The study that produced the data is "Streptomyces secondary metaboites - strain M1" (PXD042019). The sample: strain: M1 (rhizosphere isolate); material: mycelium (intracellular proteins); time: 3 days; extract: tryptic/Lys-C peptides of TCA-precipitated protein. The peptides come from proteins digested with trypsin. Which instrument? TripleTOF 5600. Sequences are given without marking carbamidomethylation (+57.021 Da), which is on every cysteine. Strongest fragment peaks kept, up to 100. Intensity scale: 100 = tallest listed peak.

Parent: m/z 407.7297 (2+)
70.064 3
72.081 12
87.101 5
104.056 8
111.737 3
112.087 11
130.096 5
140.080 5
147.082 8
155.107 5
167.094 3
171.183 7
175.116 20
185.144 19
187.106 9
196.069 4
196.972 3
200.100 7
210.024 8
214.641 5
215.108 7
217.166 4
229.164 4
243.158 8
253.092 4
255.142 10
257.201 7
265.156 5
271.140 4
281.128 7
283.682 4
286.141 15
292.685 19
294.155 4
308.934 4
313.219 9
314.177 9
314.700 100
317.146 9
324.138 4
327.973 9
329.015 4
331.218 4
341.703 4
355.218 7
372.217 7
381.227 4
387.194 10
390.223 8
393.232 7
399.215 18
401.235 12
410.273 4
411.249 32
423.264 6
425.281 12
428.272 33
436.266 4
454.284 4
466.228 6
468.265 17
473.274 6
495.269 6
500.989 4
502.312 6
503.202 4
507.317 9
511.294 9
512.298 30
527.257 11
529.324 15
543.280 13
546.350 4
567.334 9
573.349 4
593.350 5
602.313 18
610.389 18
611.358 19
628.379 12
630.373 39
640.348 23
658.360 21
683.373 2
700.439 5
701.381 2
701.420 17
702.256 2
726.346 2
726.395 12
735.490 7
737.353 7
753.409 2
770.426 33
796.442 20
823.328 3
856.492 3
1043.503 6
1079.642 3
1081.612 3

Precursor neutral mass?
Subtract 1.00728 from the m/z and multiply the result by 2: 813.445 Da.

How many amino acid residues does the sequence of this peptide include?
It has 7 residues.

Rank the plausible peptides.
1. ADVTPRR - very high, 99%

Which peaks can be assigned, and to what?
175.116 y1 +R, 331.218 y2 +R, 428.272 y3 +P, 529.324 y4 +T, 628.379 y5 +V, 314.700 y5 2+, 372.217 y6 2+ +D, 286.141 b3 +ADV, 387.194 b4 +T, 640.348 b6 +PR, 411.249 y3-NH3, 512.298 y4-NH3, 610.389 y5-H2O, 611.358 y5-NH3, 726.395 y6-NH3, 466.228 b5-H2O, 399.215 precursor-NH3 2+, 70.064 imm. P, 72.081 imm. V, 112.087 imm. R-NH3

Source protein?
Large ribosomal subunit protein uL3 (rplC, A0A2U8NMQ9), residues 75 to 81.

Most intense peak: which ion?
Peak at m/z 314.700, assigned y5 2+: the last 5 residues (VTPRR), charge 2+.